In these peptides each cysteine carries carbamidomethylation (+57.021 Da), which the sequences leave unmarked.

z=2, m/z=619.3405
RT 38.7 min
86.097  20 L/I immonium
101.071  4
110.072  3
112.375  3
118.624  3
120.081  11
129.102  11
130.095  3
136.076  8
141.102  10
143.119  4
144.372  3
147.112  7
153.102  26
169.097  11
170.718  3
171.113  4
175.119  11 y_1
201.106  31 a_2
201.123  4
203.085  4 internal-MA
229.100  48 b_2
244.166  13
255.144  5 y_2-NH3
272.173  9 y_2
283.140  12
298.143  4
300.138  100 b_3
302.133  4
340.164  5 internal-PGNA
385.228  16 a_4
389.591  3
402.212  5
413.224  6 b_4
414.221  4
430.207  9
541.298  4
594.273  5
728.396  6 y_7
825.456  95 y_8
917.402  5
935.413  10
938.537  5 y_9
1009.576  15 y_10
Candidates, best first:
1. PMAIPGNATIPR [confident]
PTMs: none | Chemical formula: C54H92N16O15S | Theoretical neutral mass: 1236.6649 Da | Precursor error: +1.3 ppm | Share of listed intensity explained: 65% | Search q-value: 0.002 | Observed mass: 1236.666 Da | Order taken from the database: P1-M2, G6-I10

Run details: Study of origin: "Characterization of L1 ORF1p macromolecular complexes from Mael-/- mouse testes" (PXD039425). The origin of the sample is Mus musculus. Recorded for this sample: strain: C57BL/6; material: testis extract; genotype: Mael knockout; time: 3 months of age; treatment: anti-ORF1p immunoprecipitation; rnase treatment: RNase A, T1 and I. Proteins were digested with trypsin. Mass spectrometer: Q Exactive. Fragmentation method: HCD.